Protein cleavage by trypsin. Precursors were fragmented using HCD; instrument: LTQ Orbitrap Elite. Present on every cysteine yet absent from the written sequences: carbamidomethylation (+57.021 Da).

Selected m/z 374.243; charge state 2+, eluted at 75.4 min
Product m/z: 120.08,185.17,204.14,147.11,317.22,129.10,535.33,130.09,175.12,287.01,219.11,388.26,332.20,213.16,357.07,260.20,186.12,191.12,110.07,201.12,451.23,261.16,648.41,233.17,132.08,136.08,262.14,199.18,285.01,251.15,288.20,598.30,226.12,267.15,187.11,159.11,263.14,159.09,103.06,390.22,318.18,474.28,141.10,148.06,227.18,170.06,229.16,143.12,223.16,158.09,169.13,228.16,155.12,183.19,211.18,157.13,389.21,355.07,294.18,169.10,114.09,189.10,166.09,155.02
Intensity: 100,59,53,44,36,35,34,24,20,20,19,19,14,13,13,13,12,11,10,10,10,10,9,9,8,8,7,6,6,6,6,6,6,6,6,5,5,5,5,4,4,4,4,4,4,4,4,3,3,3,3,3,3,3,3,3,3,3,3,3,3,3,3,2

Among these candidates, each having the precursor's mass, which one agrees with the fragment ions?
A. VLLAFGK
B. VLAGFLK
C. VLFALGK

C; VLFALGK. In terms of matched b and y ions, the counts are 5 for A, 5 for B and 7 for C.

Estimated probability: 99%
Identified fragments: 147.11 -> y1; 204.14 -> y2; 317.22 -> y3; 388.26 -> y4; 535.33 -> y5; 648.41 -> y6; 213.16 -> b2; 129.10 -> y1-H2O; 130.09 -> y1-NH3; 186.12 -> y2-H2O; 187.11 -> y2-NH3; 185.17 -> a2; 191.12 -> int. FA-CO; 219.11 -> int. FA; 233.17 -> int. LF-CO; 261.16 -> int. LF; 332.20 -> int. LFA; 120.08 -> Imm-F